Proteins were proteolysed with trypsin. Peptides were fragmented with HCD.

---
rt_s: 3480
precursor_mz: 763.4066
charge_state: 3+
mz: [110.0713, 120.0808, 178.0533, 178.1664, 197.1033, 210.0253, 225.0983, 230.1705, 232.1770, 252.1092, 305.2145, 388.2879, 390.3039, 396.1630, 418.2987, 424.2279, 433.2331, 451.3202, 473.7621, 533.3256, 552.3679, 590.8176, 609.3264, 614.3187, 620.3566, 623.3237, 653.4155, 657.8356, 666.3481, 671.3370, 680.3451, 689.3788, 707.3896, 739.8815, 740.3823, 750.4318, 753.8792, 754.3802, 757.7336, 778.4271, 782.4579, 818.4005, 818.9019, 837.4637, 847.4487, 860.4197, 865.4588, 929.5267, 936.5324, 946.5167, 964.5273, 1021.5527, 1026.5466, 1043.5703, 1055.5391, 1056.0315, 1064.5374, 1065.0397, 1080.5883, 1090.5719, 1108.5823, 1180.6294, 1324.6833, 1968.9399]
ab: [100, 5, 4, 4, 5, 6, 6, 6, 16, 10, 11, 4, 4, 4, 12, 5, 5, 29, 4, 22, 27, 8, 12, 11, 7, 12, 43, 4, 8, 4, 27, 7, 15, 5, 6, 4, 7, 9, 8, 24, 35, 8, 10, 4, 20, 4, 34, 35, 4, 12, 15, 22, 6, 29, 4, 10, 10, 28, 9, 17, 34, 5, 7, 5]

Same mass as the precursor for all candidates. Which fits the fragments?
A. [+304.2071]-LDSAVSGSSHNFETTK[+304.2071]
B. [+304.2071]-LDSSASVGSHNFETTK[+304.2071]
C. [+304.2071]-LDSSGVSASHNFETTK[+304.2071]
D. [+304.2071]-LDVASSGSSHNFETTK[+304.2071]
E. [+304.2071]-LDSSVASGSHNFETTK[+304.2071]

Candidate B. Matched fragment ions of the b and y series: 17 for A, 22 for B, 18 for C, 16 for D and 20 for E.

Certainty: near certain
Assignments:
H immonium 110.0713
F immonium 120.0808
int. SH-CO 197.1033
int. SH 225.0983
int. HN 252.1092
intact tag 305.2145
a1 390.3039
int. GSHN 396.1630
b1 418.2987
y1 451.3202
b2 533.3256
y2 552.3679
y7^2+ 590.8176
b10-H2O^2+ 614.3187
b3 620.3566
b10^2+ 623.3237
y3 653.4155
b11-H2O^2+ 671.3370
b11^2+ 680.3451
b4-H2O 689.3788
b4 707.3896
a5 750.4318
b12^2+ 753.8792
b12^2+ isotope 754.3802
parent-NH3^3+ 757.7336
b5 778.4271
y4 782.4579
b13^2+ 818.4005
b13^2+ isotope 818.9019
a6 837.4637
b6-H2O 847.4487
b6 865.4588
y5 929.5267
a7 936.5324
b7-H2O 946.5167
b7 964.5273
b8 1021.5527
y6-NH3 1026.5466
y6 1043.5703
a9 1080.5883
b9-H2O 1090.5719
b9 1108.5823
y7 1180.6294
y9 1324.6833